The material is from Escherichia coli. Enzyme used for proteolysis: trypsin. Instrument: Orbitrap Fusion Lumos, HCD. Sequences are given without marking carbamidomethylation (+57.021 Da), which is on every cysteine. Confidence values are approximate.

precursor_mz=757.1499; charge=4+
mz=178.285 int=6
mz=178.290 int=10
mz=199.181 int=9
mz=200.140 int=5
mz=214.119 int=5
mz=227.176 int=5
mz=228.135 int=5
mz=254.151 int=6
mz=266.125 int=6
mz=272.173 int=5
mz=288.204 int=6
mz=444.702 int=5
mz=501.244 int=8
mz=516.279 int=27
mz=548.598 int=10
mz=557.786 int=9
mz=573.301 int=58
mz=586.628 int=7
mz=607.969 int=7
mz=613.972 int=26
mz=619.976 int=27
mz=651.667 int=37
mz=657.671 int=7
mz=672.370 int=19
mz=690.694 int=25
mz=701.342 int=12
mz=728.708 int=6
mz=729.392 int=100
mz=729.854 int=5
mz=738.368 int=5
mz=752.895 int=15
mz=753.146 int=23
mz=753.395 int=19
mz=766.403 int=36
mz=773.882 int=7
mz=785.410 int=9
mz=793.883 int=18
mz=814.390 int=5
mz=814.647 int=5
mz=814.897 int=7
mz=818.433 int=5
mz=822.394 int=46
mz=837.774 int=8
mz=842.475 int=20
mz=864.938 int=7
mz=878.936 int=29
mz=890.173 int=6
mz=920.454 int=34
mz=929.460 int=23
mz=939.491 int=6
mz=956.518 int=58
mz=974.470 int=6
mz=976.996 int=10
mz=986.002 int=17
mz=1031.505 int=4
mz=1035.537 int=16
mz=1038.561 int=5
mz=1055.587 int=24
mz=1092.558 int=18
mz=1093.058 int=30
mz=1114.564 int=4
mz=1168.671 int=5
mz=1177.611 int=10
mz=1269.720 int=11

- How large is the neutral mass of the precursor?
  3024.570 Da [(m/z − 1.00728) × 4].

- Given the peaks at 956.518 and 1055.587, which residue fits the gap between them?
  Observed 99.069, residue mass 99.068, matched to valine (V).

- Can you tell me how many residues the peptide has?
  Residue count: 29.

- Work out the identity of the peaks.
  y5 = 516.279, y6 +G = 573.301, y7 +V = 672.370, y8 +G = 729.392, y9 +I = 842.475, y10 +N = 956.518, y11 +V = 1055.587, y12 +L = 1168.671, y13 +T = 1269.720, b2 +HQ = 266.125, b7++ = 444.702, b8++ +L = 501.244, b9 +I = 1114.564, b9++ = 557.786, b12++ +TAD = 701.342, b13++ +G = 729.854, b14++ +Q = 793.883, b15++ +G = 822.394, b15+++ = 548.598, b16++ +I = 878.936, b17++ +T = 929.460, b17+++ = 619.976, b18++ +L = 986.002, b18+++ = 657.671, b19++ +V = 1035.537, b19+++ = 690.694, b20++ +N = 1092.558, b20+++ = 728.708, b21+++ +I = 766.403, b22++ +G = 1177.611, b22+++ = 785.410, b23+++ +V = 818.433, y2-H2O = 200.140, y10-NH3 = 939.491, y11-NH3 = 1038.561, b17-H2O++ = 920.454, b18-H2O++ = 976.996, precursor-NH3++++ = 752.895, LI-CO internal = 199.181, VN internal = 214.119, LI internal = 227.176, NI internal = 228.135, VGP internal = 254.151, precursor-NH3++++ iso1 = 753.146, precursor-NH3++++ iso2 = 753.395, b20++ iso1 = 1093.058

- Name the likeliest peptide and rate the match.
  - HQMPAWHLITADGQGITLVNIGVGPSNAK: near certain

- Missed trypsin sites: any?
  No missed cleavages.